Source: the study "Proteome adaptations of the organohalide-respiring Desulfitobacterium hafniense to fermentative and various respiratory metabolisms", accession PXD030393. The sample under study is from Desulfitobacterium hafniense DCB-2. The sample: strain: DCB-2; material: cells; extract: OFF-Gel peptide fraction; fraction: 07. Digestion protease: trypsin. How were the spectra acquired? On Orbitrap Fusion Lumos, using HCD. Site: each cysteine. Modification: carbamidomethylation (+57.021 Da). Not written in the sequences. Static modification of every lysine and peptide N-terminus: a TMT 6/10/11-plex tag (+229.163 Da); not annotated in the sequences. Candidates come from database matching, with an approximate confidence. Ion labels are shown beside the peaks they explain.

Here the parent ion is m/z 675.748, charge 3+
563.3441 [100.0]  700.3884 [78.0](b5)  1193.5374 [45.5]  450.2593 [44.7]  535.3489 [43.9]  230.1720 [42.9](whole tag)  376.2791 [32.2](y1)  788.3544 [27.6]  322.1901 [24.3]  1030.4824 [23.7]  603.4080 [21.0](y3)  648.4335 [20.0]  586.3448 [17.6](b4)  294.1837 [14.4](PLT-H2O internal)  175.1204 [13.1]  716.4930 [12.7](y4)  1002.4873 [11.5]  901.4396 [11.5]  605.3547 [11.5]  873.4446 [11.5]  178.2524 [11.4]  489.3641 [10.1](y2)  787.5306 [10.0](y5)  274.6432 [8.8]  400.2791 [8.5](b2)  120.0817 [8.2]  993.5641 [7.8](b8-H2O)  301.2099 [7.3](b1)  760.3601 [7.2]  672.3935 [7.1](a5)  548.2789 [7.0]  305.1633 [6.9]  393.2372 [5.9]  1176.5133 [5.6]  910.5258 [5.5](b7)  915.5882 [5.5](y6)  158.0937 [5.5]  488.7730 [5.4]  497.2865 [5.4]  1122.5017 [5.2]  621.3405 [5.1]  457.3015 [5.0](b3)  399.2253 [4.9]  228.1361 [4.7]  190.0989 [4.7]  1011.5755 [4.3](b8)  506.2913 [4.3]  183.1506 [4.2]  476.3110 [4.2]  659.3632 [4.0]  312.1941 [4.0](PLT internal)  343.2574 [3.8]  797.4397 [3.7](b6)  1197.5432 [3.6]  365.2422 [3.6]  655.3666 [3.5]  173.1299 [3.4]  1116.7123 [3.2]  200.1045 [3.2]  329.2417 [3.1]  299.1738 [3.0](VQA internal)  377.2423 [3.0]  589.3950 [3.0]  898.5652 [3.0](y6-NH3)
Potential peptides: {"AVGENPLTVQAINLK": "99%"}
PTMs: only the fixed ones; Chemical formula: C85[13C]8H159N21[15N]2O26; Monoisotopic mass: 2024.2036 Da; Share of listed intensity explained: 36%; Bonds covered: 14 of 14; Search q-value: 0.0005; Termini: one end was not made by the enzyme; Order not fixed by the main ion series: none